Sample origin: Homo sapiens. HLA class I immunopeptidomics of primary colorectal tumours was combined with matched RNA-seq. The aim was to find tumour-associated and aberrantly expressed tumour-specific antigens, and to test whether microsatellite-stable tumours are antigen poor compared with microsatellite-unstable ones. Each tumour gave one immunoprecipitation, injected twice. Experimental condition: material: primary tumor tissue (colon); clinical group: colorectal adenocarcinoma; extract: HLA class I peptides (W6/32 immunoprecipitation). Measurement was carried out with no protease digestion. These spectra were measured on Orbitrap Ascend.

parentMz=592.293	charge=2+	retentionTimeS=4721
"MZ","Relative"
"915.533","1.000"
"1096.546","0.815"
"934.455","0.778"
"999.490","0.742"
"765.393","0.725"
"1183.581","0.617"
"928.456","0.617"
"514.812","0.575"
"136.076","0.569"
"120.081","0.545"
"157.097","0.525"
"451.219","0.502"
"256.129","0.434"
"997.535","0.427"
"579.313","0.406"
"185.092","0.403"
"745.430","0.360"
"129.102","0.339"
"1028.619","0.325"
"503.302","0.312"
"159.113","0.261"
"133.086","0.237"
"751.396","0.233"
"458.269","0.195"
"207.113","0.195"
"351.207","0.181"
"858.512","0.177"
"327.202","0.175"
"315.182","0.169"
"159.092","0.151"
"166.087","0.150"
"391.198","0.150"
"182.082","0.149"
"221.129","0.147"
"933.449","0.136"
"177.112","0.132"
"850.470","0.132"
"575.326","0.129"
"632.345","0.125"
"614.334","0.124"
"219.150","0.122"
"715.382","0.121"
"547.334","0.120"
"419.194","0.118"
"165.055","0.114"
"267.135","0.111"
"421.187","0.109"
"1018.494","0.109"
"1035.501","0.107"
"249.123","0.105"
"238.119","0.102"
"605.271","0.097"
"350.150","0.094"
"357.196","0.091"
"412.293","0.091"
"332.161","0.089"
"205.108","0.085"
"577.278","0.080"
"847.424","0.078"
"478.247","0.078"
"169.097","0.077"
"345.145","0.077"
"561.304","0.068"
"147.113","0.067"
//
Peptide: SPAYWKPSTF
Probability correct: 0.99
Alternative assignments: n/a
Modifications: none
Formula: C58H78N12O15
Calculated monoisotopic mass: 1182.5710 Da
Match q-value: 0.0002
Protein match: Prostaglandin G/H synthase 2 (PTGS2, P35354)
Protein's organism: Homo sapiens
Observed mass: 1182.571 Da
Marked peaks: 120.08 imm F; 136.08 imm Y; 157.10 a_2; 159.09 imm W; 166.09 y_1; 169.10 internal PA; 185.09 b_2; 238.12 b_3-18; 249.12 y_2-18; 256.13 b_3; 267.14 y_2; 315.18 internal WK; 332.16 internal PAY; 350.15 internal YW; 391.20 a_4; 419.19 b_4; 421.19 internal AYW; 451.22 y_4; 478.25 internal YWK; 561.30 y_5-18; 577.28 a_5; 579.31 y_5; 605.27 b_5; 765.39 y_6; 928.46 y_7; 999.49 y_8; 1018.49 b_9; 1096.55 y_9; 1183.58 p
Probable co-eluting peptide: GVIGLLEPMKK (2+, m/z 592.86): 147.11 y_1; 327.20 b_4; 503.30 y_4; 632.35 y_5; 745.43 y_6; 858.51 y_7; 915.53 y_8; 1028.62 y_9